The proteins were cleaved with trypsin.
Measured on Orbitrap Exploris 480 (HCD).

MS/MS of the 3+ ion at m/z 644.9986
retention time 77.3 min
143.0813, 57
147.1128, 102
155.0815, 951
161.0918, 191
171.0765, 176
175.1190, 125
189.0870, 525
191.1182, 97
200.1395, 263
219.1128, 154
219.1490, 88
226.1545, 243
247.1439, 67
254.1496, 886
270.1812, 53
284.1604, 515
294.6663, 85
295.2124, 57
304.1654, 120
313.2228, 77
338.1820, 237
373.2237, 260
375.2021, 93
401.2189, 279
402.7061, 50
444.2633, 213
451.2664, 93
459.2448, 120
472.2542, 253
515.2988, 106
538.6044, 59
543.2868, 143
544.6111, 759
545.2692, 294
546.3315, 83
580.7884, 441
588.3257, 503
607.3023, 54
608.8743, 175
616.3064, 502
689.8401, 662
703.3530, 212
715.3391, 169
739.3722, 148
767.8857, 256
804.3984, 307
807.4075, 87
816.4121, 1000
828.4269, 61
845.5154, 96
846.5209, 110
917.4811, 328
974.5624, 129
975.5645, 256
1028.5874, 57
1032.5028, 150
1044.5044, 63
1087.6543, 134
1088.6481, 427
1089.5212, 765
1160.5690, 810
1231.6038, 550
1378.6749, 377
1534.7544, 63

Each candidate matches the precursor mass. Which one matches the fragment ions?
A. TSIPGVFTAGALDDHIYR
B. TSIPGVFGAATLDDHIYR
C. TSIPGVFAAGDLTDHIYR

TSIPGVFAAGDLTDHIYR (C). A count of matched b and y ions gives 15 for A, 16 for B and 23 for C.

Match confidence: secure, 99%
Annotated peaks: 175.1190 y1 +R | 338.1820 y2 +Y | 451.2664 y3 +I | 588.3257 y4 +H | 294.6663 y4 2+ | 703.3530 y5 +D | 804.3984 y6 +T | 402.7061 y6 2+ | 917.4811 y7 +L | 459.2448 y7 2+ | 1032.5028 y8 +D | 545.2692 y9 2+ +G | 1160.5690 y10 +A | 580.7884 y10 2+ | 1231.6038 y11 +A | 616.3064 y11 2+ | 1378.6749 y12 +F | 689.8401 y12 2+ | 739.3722 y13 2+ +V | 1534.7544 y14 +G | 767.8857 y14 2+ | 816.4121 y15 2+ +P | 544.6111 y15 3+ | 189.0870 b2 +TS | 607.3023 y11-H2O 2+ | 807.4075 y15-H2O 2+ | 171.0765 b2-H2O | 284.1604 b3-H2O | 161.0918 a2 | 143.0813 internal AA | 155.0815 internal PG | 191.1182 internal FA-CO | 219.1128 internal FA | 219.1490 internal VF-CO | 247.1439 internal VF | 254.1496 internal PGV | 304.1654 internal GVF | 375.2021 internal GVFA | 401.2189 internal PGVF | 472.2542 internal PGVFA